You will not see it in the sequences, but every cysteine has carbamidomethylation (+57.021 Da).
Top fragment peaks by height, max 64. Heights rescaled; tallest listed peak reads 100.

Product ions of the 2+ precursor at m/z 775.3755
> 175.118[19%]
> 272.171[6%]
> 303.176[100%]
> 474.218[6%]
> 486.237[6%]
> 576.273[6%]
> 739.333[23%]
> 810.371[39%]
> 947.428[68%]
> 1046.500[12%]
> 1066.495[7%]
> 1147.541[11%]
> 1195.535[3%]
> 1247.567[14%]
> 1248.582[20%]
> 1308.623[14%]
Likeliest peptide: GLMTTVHAYTGDQR
Reliability: 65%
Alternative assignments: GIMTTVHAYTGDQR (30%)
Measured neutral mass: 1548.736 Da
Assignments (top candidate): 175.118 -> y1, 303.176 -> y2, 474.218 -> y8(2+), 486.237 -> b5-18, 576.273 -> y5, 739.333 -> y6, 810.371 -> y7, 947.428 -> y8, 1046.500 -> y9, 1147.541 -> y10, 1247.567 -> b12, 1248.582 -> y11

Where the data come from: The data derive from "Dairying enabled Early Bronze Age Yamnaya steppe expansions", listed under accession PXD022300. Ancient dental calculus from individuals of the western Eurasian steppe, from the Eneolithic to the Late Bronze Age, was analysed by shotgun palaeoproteomics. The aim was to detect dietary milk proteins and their animal source, and to test whether dairying began at the start of the Early Bronze Age. Each run is one individual's calculus extract. Digested with trypsin. Acquisition instrument: Q Exactive HF.